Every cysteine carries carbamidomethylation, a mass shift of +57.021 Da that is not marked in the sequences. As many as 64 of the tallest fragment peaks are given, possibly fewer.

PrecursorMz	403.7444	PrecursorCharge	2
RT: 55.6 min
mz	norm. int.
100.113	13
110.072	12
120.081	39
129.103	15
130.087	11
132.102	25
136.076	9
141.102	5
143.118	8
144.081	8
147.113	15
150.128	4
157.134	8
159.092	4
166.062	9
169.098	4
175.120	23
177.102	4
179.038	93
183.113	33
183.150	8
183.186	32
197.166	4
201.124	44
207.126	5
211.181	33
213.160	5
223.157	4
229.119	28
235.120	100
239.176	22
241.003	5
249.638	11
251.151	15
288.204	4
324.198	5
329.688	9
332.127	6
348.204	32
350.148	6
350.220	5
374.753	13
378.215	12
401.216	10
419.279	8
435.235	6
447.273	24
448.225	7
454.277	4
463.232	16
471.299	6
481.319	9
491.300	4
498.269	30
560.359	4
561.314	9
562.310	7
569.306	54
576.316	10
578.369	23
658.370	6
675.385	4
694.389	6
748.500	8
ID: LDPHLVL [70%]; alternatively something else [30%]
Annotation: a2 = 201.124; b2 = 229.119; y1 = 132.102; y5 = 578.369; b4 = 463.232; Imm-H = 110.072; b5 = 576.316; y4 = 481.319; a4 = 435.235; y2-H2O = 213.160; b6 = 675.385

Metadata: Derived from Homo sapiens. The sample: strain: SK-MEL-103; material: cells; treatment: bait: FLAG-S-NRAS Q61R; extract: tandem affinity purification (anti-FLAG then S-protein). The peptides come from proteins digested with trypsin. Spectra from Q Exactive, fragmentation method HCD.